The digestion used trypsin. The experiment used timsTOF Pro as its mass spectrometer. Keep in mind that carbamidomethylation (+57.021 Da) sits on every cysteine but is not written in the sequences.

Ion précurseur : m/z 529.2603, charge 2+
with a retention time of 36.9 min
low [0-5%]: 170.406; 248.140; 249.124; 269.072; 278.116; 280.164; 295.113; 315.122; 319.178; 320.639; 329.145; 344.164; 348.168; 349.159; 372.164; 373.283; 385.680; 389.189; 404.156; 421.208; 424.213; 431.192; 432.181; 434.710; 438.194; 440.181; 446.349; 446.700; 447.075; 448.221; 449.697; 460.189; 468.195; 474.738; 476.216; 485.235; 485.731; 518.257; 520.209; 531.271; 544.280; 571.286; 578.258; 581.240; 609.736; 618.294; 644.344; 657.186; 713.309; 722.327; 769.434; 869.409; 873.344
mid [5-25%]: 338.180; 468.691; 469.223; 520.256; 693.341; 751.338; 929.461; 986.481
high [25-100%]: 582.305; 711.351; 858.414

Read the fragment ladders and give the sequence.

Precursor record: m/z 529.2603 | charge 2+ | neutral mass 1056.506 Da.

Beginning at water plus a proton (19.018), read the y ions from the C-terminus:
y2 338.180: +319.162 = a gap, perhaps R + Y
y3 469.223: +131.043 = M
y4 582.305: +113.082 = L/I
y5 711.351: +129.046 = E
y6 858.414: +147.063 = F
y7 929.461: +71.047 = A
y8 986.481: +57.020 = G
MH+ minus the last y ion: 71.03 = A

Together the steps give AGAFELM[319.162], with each open stretch written as its mass. Read L as L or I.

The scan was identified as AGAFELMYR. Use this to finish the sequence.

319.162 = YR (calculated 319.164)
The whole peptide comes to 1056.506 Da, against 1056.506 measured.

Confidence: 0.99
What each peak is:
* 711.351 = y(5)
* 582.305 = y(4)
* 858.414 = y(6)
* 469.223 = y(3)
* 986.481 = y(8)
* 693.341 = y(5)-H2O
* 338.180 = y(2)
* 929.461 = y(7)
* 520.256 = precursor-H2O^2+
* 476.216 = b(5)
* 448.221 = a(5)
* 421.208 = y(6)-NH3^2+
* 571.286 = b(6)-H2O
* 485.235 = y(8)-NH3^2+
* 295.113 = internal MY